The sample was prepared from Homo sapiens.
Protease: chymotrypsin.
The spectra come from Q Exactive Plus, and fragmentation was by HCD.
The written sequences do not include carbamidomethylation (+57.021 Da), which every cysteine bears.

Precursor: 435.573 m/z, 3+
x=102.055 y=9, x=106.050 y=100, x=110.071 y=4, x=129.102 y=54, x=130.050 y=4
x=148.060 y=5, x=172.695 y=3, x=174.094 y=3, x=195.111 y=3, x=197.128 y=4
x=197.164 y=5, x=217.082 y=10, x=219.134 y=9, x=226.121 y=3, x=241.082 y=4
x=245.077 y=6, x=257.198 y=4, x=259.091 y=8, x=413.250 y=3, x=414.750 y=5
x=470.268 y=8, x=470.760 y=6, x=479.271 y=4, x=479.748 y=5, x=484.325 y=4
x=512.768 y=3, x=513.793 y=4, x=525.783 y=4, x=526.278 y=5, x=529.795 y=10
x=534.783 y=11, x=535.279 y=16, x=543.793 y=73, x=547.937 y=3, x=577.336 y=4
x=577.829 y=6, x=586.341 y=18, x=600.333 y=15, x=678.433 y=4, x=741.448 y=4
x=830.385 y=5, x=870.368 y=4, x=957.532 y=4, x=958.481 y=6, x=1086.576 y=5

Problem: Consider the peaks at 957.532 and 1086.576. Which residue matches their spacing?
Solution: The peaks are 129.044 apart, matching glutamate (E) with residue mass 129.043.

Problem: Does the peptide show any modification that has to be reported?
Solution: No.

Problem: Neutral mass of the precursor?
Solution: 1303.697 Da; that is (m/z − 1.00728) times 3.

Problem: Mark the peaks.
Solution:
ion	m/z
y1	106.050
y2	219.134
b2	257.198
b2(2+)	129.102
b4	484.325
b7(2+)	414.750
b8	957.532
b8(2+)	479.271
b9	1086.576
b9(2+)	543.793
b10(2+)	600.333
b8-H2O(2+)	470.268
b8-NH3(2+)	470.760
b9-H2O(2+)	534.783
b9-NH3(2+)	535.279
internal TD	217.082
internal EE-H2O	241.082
internal DE	245.077
internal EE	259.091
immonium E	102.055

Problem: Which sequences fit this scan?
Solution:
- KKLNKTDEEIS (prob. 0.99)

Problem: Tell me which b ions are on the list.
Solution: b2, b4, b7, b8, b9 and b10.

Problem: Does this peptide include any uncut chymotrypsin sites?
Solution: The number of missed sites is 1: after L3.

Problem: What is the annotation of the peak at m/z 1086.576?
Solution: Ion: b9. m/z: 1086.576. Corresponds to the first 9 residues (KKLNKTDEE), charge 1+.